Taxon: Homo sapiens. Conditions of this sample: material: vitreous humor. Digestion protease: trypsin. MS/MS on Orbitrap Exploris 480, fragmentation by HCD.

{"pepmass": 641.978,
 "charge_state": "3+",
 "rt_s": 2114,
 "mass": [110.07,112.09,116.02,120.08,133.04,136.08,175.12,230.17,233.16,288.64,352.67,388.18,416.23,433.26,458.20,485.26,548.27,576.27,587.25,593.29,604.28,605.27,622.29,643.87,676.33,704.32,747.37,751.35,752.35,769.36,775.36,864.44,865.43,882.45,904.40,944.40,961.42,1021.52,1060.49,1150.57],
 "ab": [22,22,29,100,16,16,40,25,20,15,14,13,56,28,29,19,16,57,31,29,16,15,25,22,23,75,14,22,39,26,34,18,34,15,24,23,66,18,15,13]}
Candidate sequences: unidentified